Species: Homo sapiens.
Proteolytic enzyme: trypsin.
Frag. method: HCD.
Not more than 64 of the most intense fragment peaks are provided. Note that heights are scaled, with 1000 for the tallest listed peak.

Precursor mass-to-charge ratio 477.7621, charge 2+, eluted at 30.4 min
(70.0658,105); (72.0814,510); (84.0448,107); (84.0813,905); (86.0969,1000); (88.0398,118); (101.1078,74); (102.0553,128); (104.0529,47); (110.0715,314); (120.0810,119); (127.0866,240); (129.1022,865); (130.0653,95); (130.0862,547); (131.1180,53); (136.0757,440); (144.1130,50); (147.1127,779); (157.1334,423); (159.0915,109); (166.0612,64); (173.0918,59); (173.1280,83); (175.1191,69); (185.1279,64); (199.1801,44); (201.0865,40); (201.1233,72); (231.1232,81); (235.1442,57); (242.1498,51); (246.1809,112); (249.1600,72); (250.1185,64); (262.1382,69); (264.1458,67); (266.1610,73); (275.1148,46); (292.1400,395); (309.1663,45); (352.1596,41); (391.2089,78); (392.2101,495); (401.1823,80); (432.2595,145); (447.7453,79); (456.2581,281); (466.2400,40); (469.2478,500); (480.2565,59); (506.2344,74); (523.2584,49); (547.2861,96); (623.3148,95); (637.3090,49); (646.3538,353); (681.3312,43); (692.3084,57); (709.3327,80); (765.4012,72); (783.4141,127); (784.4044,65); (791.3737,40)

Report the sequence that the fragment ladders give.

The precursor has m/z 477.7621 and charge 2+, which gives a neutral mass of 953.510 Da.

The y ions, taken from the C-terminus, build up from water plus a proton (19.018):
y1 147.1127: +128.0949 = K
y2 246.1809: +99.0682 = V
y3 432.2595: +186.0786 = W
y4 547.2861: +115.0266 = D
y5 646.3538: +99.0677 = V
y6 783.4141: +137.0603 = H
MH+ exceeds the last y ion by 171.10, corresponding to K with the terminal +43.01

b ions in order from the N-terminus, measured from a proton (1.007):
b(n) 309.1663: +308.1590 = a stretch that the mass alone does not identify
b(n) 523.2584: +214.0921 = a gap that may be D + V (this step gives no order)
Spacing between the final b ion and MH+ minus water: 413.25 = a stretch that the mass alone does not identify

The peptide comes out as (carb)-KHVDWVK, calculated mass 953.508 Da.

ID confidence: 99%
Explained peaks: Imm-V at 72.0814, Imm-K-17 at 84.0813, Imm-D at 88.0398, Imm-K at 101.1078, Imm-H at 110.0715, y1-18 at 129.1022, y1-17 at 130.0862, a1 at 144.1130, y1 at 147.1127, Imm-W at 159.0915, y2 at 246.1809, b2-17 at 292.1400, b2 at 309.1663, internal HVD at 352.1596, b3-17 at 391.2089, y6^2+ at 392.2101, internal VDW at 401.1823, y3 at 432.2595, precursor-17^2+ at 469.2478, b4-17 at 506.2344, b4 at 523.2584, y4 at 547.2861, y5 at 646.3538, b5-17 at 692.3084, y6-18 at 765.4012, y6 at 783.4141